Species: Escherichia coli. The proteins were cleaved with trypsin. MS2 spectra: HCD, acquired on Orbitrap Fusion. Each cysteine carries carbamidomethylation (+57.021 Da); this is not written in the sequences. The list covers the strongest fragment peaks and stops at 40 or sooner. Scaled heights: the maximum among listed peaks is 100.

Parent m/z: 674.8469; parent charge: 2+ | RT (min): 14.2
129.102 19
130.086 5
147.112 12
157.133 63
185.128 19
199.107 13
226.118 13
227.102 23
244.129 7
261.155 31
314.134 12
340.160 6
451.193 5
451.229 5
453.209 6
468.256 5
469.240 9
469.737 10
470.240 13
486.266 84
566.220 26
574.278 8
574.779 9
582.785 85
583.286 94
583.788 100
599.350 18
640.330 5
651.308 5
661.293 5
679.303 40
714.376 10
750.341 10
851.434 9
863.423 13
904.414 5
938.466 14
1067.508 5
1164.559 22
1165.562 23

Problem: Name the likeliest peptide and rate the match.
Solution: ALPESHDIPQNK (prob. 99%)

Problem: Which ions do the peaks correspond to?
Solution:
y1-H2O: 129.102
y1-NH3: 130.086
y1: 147.112
a2: 157.133
b2: 185.128
PE-CO internal: 199.107
PQ internal: 226.118
PE internal: 227.102
y2-NH3: 244.129
y2: 261.155
PES internal: 314.134
PQN internal: 340.160
PESH internal: 451.193
SHDI internal: 453.209
y4-H2O: 468.256
y4-NH3: 469.240
y8^2: 469.737
y4: 486.266
PESHD internal: 566.220
y10^2: 582.785
y10^2 M+1: 583.286
y10^2 M+2: 583.788
y5: 599.350
PESHDI internal: 679.303
y6: 714.376
b7: 750.341
y7: 851.434
b8: 863.423
y8: 938.466
y9: 1067.508
y10: 1164.559
y10 M+1: 1165.562

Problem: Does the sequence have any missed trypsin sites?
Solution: No.

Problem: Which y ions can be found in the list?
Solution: y1, y2, y4, y5, y6, y7, y8, y9 and y10.

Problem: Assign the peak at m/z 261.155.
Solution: m/z 261.155 is assigned as y2, that is, the last 2 residues (NK), charge 1+.